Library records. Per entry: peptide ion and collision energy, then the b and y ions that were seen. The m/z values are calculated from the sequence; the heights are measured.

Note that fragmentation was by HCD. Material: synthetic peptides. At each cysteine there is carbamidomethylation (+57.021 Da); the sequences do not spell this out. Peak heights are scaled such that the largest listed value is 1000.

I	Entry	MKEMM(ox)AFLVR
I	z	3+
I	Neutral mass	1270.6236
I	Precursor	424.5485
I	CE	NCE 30
1012.495 / 18 y8
885.367 / 16 b7
883.453 / 44 y7
752.412 / 32 y6
738.298 / 114 b6
667.261 / 57 b5
605.377 / 430 y5
570.799 / 232 y9 2+
534.340 / 589 y4
520.226 / 66 b4
389.185 / 42 b3
387.271 / 1000 y3
376.710 / 12 y6 2+
334.134 / 18 b5 2+
274.187 / 343 y2
260.143 / 20 b2
194.139 / 13 y3 2+
175.119 / 388 y1

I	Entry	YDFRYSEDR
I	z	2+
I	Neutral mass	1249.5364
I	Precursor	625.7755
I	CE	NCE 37
1076.432 / 46 b8
961.405 / 35 b7
832.362 / 9 b6
745.330 / 5 b5
669.284 / 194 y5
582.267 / 32 b4
544.244 / 18 y8 2+
506.221 / 77 y4
486.730 / 1000 y7 2+
426.166 / 5 b3
419.188 / 17 y3
413.196 / 22 y6 2+
290.146 / 218 y2
279.098 / 59 b2
175.119 / 346 y1

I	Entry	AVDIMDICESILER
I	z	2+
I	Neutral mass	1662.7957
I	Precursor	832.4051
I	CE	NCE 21
1493.697 / 110 y12
1489.691 / 31 b13
1378.671 / 74 y11
1360.649 / 44 b12
1265.586 / 772 y10
1247.565 / 65 b11
1134.546 / 804 y9
1047.448 / 92 b9
1019.519 / 311 y8
918.406 / 73 b8
906.435 / 1000 y7
758.375 / 353 b7
747.352 / 184 y12 2+
746.404 / 202 y6
689.839 / 129 y11 2+
645.291 / 313 b6
633.297 / 79 y10 2+
617.362 / 227 y5
530.330 / 60 y4
530.264 / 263 b5
417.246 / 329 y3
399.224 / 549 b4
304.162 / 171 y2
286.140 / 465 b3
175.119 / 123 y1
171.113 / 90 b2

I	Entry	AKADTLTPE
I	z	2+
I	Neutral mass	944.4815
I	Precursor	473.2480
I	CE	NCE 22
701.383 / 601 b7
600.335 / 80 b6
487.251 / 20 b5
399.721 / 13 b8 2+
386.203 / 16 b4
346.161 / 94 y3
245.113 / 1000 y2
200.139 / 110 b2
148.060 / 77 y1

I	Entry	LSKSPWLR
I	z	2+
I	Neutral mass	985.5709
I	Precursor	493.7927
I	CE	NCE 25
873.494 / 187 y7
812.466 / 18 b7
786.462 / 283 y6
699.382 / 5 b6
658.367 / 1000 y5
571.335 / 774 y4
513.303 / 4 b5
474.282 / 22 y3
437.251 / 634 y7 2+
416.250 / 234 b4
393.735 / 724 y6 2+
329.687 / 6 y5 2+
329.218 / 153 b3
288.203 / 15 y2
286.171 / 20 y4 2+
201.123 / 129 b2
175.119 / 70 y1

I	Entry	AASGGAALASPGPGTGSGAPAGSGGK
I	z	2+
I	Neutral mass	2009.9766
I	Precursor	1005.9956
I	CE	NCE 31
1596.798 / 30 y20
1525.760 / 74 y19
1438.692 / 16 b19
1412.676 / 246 y18
1341.639 / 398 y17
1254.607 / 1000 y16
1157.555 / 156 y15
1100.533 / 190 y14
1065.532 / 7 b14
1003.480 / 20 y13
946.459 / 35 y12
911.458 / 15 b12
854.437 / 7 b11
845.411 / 100 y11
798.902 / 7 y20 2+
788.390 / 54 y10
757.384 / 87 b10
701.358 / 88 y9
671.323 / 59 y17 2+
670.352 / 136 b9
644.336 / 58 y8
627.807 / 145 y16 2+
599.315 / 206 b8
579.281 / 23 y15 2+
573.299 / 502 y7
550.770 / 24 y14 2+
486.231 / 230 b7
476.246 / 21 y6
415.194 / 161 b6
405.209 / 71 y5
348.188 / 29 y4
344.156 / 95 b5
287.135 / 9 b4
261.156 / 47 y3
230.114 / 6 b3
204.134 / 18 y2
147.113 / 6 y1
143.081 / 8 b2

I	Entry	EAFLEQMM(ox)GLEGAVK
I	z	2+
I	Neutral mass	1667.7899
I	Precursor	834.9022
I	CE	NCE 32
1468.717 / 46 y13
1321.649 / 184 y12
1208.565 / 557 y11
1079.522 / 398 y10
951.464 / 564 y9
820.423 / 407 y8
673.388 / 617 y7
616.366 / 94 y6
590.282 / 51 b5
540.265 / 56 y10 2+
503.282 / 445 y5
476.236 / 72 y9 2+
461.239 / 110 b4
374.240 / 551 y4
348.155 / 991 b3
317.218 / 103 y3
246.181 / 223 y2
201.087 / 1000 b2
147.113 / 390 y1

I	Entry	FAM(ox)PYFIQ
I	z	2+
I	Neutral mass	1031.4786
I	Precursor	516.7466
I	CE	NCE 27
773.333 / 228 b6
626.264 / 142 b5
366.148 / 85 b3
260.160 / 201 y2
147.076 / 1000 y1

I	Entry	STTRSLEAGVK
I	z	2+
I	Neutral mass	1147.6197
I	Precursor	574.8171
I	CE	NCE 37
1002.521 / 181 b10
960.547 / 23 y9
903.453 / 1000 b9
846.432 / 99 b8
775.394 / 384 b7
703.398 / 66 y7
646.352 / 89 b6
616.366 / 8 y6
533.268 / 43 b5
503.282 / 25 y5
452.230 / 21 b9 2+
446.236 / 57 b4
423.719 / 14 b8 2+
388.201 / 28 b7 2+
374.240 / 179 y4
303.203 / 114 y3
246.181 / 114 y2
189.087 / 43 b2
147.113 / 608 y1

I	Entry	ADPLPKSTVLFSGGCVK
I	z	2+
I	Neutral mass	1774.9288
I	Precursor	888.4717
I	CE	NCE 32
1492.819 / 12 y14
1379.735 / 465 y13
1282.682 / 63 y12
1154.587 / 330 y11
1067.555 / 107 y10
966.508 / 101 y9
909.504 / 12 b9
867.439 / 238 y8
795.440 / 699 y15 2+
754.355 / 197 y7
746.913 / 52 y14 2+
690.371 / 1000 y13 2+
641.845 / 71 y12 2+
607.287 / 159 y6
520.255 / 53 y5
494.261 / 8 b5
463.233 / 19 y4
406.212 / 16 y3
397.208 / 69 b4
284.124 / 326 b3
246.181 / 37 y2
187.071 / 18 b2
147.113 / 76 y1

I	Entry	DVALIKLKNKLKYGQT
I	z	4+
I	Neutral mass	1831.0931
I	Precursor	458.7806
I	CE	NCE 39
1192.705 / 39 y10
1079.621 / 74 y9
951.526 / 104 y8
837.483 / 79 y7
717.446 / 126 y12 2+
709.388 / 190 y6
660.904 / 212 y11 2+
596.856 / 73 y10 2+
596.304 / 261 y5
540.314 / 78 y9 2+
476.267 / 39 y8 2+
468.209 / 72 y4
286.140 / 172 b3
248.124 / 56 y2
215.103 / 878 b2
120.066 / 1000 y1

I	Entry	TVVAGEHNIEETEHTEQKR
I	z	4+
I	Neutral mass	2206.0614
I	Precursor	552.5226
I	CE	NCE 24
918.927 / 12 y15 2+
825.895 / 8 y13 2+
798.422 / 4 y6
757.366 / 10 y12 2+
702.679 / 23 y18 3+
700.344 / 5 y11 2+
669.656 / 1000 y17 3+
643.802 / 7 y10 2+
636.633 / 197 y16 3+
612.954 / 71 y15 3+
579.281 / 3 y9 2+
550.933 / 9 y13 3+
514.760 / 5 y8 2+
399.714 / 7 y6 2+
371.229 / 5 b4
300.192 / 19 b3
201.123 / 159 b2
175.119 / 6 y1